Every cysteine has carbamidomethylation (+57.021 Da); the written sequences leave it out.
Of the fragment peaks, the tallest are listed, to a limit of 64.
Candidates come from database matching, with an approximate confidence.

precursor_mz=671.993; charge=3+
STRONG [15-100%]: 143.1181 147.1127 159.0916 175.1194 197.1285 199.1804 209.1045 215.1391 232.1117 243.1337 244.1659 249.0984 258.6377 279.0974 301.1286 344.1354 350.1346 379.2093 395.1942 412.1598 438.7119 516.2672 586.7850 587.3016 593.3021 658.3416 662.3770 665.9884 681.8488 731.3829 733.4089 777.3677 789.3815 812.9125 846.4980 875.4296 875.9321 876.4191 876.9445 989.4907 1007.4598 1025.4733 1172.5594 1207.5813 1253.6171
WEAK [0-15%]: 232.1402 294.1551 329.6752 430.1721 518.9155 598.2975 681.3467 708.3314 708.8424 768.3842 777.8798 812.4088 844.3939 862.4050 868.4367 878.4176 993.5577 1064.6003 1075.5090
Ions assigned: y1 +R 175.1194 | y2 +G 232.1402 | y3 +F 379.2093 | y4 +H 516.2672 | y4++ 258.6377 | y5 +A 587.3016 | y5++ 294.1551 | y6 +A 658.3416 | y6++ 329.6752 | y7 +M 789.3815 | y7++ 395.1942 | y8 +S 876.4191 | y8++ 438.7119 | y9 +L 989.4907 | y11 +TY 1253.6171 | y12++ +Y 708.8424 | y13++ +H 777.3677 | b2 +EL 243.1337 | b5 +FAH 598.2975 | b7 +YT 862.4050 | b8 +Y 1025.4733 | b7-H2O 844.3939 | b8-H2O 1007.4598 | b10-H2O 1207.5813 | a2 215.1391 | prec-H2O+++ 665.9884 | internal AH 209.1045 | internal HY 301.1286
Call: ELFAHYTYLSMAAHFGR
Match probability: 0.99
Calculated monoisotopic mass: 2012.9567 Da | Observed mass: 2012.957 Da

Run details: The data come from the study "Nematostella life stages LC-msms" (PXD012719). Sample source (organism): Nematostella vectensis. The enzyme used for digestion was trypsin. Spectra from Q Exactive, fragmentation method HCD.